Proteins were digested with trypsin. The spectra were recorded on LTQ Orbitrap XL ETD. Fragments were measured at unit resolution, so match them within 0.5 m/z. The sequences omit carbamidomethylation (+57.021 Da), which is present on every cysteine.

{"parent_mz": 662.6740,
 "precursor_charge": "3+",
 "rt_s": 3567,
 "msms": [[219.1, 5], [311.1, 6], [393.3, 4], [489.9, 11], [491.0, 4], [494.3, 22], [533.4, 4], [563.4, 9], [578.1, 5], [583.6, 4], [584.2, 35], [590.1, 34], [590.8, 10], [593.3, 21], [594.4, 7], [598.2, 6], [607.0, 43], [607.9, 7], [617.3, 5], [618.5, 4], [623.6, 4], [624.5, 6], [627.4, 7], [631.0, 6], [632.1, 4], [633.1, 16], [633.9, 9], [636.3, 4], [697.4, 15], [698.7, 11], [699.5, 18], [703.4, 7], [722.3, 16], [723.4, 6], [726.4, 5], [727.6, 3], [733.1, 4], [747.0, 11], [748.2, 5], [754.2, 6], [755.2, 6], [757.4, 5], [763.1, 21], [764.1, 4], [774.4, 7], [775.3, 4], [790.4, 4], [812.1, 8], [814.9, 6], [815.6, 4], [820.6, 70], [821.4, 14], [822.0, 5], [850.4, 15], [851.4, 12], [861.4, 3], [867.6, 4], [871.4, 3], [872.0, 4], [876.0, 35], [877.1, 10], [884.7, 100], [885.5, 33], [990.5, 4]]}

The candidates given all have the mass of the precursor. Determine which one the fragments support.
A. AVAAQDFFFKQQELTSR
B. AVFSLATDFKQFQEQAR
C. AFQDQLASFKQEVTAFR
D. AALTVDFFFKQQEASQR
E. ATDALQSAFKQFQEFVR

C - AFQDQLASFKQEVTAFR.

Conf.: 99%
Fragment assignments: 393.3: y3; 494.3: y4; 593.3: y5; 722.3: y6; 850.4: y7; 489.9: y8^2; 563.4: y9^2; 607.0: y10^2; 698.7: y12^2; 763.1: y13^2; 820.6: y14^2; 884.7: y15^2; 219.1: b2; 703.4: b6; 774.4: b7; 861.4: b8; 697.4: b12^2; 747.0: b13^2; 990.5: b9-18; 590.1: y15^3 or b5; 594.4: y5 13C; 723.4: y6 13C; 775.3: b7 13C